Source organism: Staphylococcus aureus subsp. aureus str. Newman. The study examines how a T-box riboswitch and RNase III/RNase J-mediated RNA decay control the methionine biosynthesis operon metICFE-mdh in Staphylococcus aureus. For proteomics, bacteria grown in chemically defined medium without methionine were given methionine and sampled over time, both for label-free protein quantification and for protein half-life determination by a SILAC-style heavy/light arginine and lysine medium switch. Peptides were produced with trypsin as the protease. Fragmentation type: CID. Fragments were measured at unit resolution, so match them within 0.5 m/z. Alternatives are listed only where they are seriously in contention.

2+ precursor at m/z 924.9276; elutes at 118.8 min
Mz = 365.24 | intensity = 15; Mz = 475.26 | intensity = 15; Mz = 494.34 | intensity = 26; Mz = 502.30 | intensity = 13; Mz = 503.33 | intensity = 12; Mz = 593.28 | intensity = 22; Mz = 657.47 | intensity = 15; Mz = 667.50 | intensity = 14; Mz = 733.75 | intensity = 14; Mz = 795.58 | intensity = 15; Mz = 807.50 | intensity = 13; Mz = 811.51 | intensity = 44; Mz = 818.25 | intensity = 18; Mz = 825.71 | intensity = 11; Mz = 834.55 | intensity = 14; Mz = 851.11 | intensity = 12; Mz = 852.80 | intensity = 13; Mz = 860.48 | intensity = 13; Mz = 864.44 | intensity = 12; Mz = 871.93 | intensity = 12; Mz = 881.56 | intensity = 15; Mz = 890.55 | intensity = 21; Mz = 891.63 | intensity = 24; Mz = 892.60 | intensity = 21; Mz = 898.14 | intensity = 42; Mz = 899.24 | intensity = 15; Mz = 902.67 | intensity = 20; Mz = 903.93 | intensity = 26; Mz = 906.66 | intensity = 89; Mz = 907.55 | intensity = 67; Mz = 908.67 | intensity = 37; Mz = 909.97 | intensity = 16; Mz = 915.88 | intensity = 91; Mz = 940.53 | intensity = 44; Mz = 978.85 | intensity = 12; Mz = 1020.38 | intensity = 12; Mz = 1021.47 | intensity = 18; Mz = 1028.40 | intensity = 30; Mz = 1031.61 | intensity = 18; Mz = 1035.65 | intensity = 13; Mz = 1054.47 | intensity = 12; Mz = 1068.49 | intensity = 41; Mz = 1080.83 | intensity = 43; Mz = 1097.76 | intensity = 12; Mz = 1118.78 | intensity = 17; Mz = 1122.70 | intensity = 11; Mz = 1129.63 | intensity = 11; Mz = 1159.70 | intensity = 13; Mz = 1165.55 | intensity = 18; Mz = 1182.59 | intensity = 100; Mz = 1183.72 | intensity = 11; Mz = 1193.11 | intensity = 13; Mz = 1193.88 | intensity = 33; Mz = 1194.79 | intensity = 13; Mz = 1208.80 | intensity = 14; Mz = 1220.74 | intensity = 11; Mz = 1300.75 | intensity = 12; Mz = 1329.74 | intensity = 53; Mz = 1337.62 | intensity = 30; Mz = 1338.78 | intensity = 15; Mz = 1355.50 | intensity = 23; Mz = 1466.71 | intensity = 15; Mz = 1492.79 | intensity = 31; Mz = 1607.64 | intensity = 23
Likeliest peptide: QLDYFNQESMVEAFK
Certainty: 99%
Modifications: none
Formula: C83H121N19O27S
Theoretical neutral mass: 1847.8400 Da
Error: +0.3 ppm
Cleavages seen: 10 of 14
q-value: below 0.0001
From protein: Uncharacterized protein (NWMN_0387, A0A0H3K6Z2)
Location: 50-64
Measured neutral mass: 1847.841 Da
Explained peaks: 365.24 [y3], 494.34 [y4], 593.28 [y5], 811.51 [y7], 940.53 [y8], 1068.49 [y9], 1182.59 [y10], 1329.74 [y11], 1492.79 [y12], 1607.64 [y13], 667.50 [b5], 1355.50 [b11], 1165.55 [y10-NH3], 502.30 [b4-H2O], 1020.38 [b8-H2O], 1021.47 [b8-NH3], 1337.62 [b11-H2O], 1466.71 [b12-H2O], 915.88 [p-H2O²⁺], 1183.72 [y10 iso1], 1338.78 [b11-H2O iso1]